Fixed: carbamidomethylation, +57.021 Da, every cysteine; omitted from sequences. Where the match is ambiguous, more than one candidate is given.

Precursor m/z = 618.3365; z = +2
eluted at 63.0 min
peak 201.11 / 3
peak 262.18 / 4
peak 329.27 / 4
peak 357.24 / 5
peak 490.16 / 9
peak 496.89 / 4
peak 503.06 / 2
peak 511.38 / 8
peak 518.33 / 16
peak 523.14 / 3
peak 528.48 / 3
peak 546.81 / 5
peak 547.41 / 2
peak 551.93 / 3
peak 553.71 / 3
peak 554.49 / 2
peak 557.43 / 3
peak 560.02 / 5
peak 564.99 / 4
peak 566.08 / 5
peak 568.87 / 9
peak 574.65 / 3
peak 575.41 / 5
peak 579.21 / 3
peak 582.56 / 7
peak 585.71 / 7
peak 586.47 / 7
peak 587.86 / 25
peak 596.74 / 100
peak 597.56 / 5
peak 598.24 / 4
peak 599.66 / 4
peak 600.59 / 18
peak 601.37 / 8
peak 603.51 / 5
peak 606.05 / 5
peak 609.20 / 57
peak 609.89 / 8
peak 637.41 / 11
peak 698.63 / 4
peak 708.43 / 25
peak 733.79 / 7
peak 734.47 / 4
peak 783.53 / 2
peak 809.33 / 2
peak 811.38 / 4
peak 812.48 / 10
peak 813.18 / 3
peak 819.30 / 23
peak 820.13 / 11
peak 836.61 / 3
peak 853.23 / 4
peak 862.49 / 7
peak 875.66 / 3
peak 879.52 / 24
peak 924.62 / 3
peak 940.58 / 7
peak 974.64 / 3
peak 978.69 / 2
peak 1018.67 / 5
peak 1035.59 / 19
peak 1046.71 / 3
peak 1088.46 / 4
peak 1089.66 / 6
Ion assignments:
| m/z | ion |
|---|---|
| 262.18 | y2 +DK |
| 637.41 | y5 +FEV |
| 708.43 | y6 +A |
| 879.52 | y7 +K[Carbamyl] |
| 978.69 | y8 +V |
| 1035.59 | y9 +G |
| 518.33 | y9²⁺ |
| 568.87 | y10²⁺ +T |
| 201.11 | b2 +VT |
| 357.24 | b4 +GV |
| 528.48 | b5 +K[Carbamyl] |
| 875.66 | b8 +AFE |
| 974.64 | b9 +V |
| 1089.66 | b10 +D |
| 862.49 | y7-NH3 |
| 1018.67 | y9-NH3 |
| 511.38 | b5-NH3 |
| 329.27 | a4 |
| 490.16 | y4 or y8²⁺ |
| 609.20 | p-H2O²⁺ |
Best match: VTGVK[Carbamyl]AFEVDK, very likely
Chemical formula: C55H90N14O18
Mass error: +2.2 ppm
Taxon: Bacillus subtilis
Residues whose order the peaks leave open: F7-E8

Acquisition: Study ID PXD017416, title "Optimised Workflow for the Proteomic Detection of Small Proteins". Taxon: Bacillus subtilis subsp. subtilis str. 168. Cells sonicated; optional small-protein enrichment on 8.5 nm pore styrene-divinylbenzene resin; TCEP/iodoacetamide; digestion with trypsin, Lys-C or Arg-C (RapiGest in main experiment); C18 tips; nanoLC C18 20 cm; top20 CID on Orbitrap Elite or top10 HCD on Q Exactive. The sample: strain: 168 trp+; material: cells; extract: Lys-C digest; method: LTQ Orbitrap Elite, CID. Protease: trypsin. These are CID spectra. Fragment masses are of low resolution, good to about 0.5 m/z.